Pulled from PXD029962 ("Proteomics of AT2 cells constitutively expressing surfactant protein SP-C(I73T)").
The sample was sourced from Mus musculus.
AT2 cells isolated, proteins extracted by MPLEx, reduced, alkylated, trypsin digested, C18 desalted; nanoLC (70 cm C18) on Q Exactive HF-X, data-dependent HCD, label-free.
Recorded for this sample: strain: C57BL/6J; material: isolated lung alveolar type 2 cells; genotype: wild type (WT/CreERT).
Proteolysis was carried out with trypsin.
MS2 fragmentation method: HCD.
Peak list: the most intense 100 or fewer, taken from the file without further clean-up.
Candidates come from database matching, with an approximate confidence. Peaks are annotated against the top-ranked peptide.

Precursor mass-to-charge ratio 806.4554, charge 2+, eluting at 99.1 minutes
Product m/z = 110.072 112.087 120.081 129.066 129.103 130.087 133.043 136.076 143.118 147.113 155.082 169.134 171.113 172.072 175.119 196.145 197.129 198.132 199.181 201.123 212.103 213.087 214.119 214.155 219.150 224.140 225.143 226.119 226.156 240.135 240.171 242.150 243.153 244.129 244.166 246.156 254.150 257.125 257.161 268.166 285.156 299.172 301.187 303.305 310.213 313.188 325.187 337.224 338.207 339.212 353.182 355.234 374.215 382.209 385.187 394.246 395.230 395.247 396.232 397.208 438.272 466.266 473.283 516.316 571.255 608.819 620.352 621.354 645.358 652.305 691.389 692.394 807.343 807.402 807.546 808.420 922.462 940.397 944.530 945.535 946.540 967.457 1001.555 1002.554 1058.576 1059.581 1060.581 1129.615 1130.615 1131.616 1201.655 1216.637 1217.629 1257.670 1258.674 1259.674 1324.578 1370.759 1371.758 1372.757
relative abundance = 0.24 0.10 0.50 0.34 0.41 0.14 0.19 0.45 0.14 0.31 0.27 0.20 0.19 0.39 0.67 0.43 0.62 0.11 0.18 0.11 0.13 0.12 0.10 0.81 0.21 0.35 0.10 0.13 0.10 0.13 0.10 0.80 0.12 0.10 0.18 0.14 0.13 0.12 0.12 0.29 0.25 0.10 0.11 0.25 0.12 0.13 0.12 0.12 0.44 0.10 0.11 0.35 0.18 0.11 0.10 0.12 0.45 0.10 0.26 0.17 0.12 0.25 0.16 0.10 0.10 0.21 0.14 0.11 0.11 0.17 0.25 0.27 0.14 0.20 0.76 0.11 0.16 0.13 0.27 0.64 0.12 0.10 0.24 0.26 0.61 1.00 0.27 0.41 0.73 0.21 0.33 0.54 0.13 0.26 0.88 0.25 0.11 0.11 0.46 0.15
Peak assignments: 175.119 [y1], 246.156 [y2], 374.215 [y3], 473.283 [y4], 620.352 [y5], 691.389 [y6], 944.530 [y9], 1001.555 [y10], 1058.576 [y11], 1129.615 [y12], 1257.670 [y14], 1370.759 [y15], 242.150 [b2], 355.234 [b3], 224.140 [b2-H2O], 337.224 [b3-H2O], 338.207 [b3-NH3], 394.246 [b4-H2O], 395.230 [b4-NH3], 466.266 [b5-NH3], 214.155 [a2], 212.103 [internal GGP], 254.150 [internal PGV], 257.125 [internal GAAG], 299.172 [internal VQA], 313.188 [internal LGAA], 325.187 [internal PGVA], 112.087 [immonium R-NH3], 120.081 [immonium F], 225.143 [b2-H2O isotope], 243.153 [b2 isotope], 339.212 [b3-NH3 isotope], 396.232 [b4-NH3 isotope], 621.354 [y5 isotope], 1002.554 [y10 isotope]
Assignment: QLLGAAGGPGVAFVQAR [confident, 99%]
Formula: C72H118N22O20 | Theoretical neutral mass: 1610.8893 Da | Error: +4.3 ppm | Explained intensity: 37% | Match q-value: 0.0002 | Protein match: Ceroid-lipofuscinosis, neuronal 6 (Cln6, Q3U466) | Location: 9-25 | Organism: Mus musculus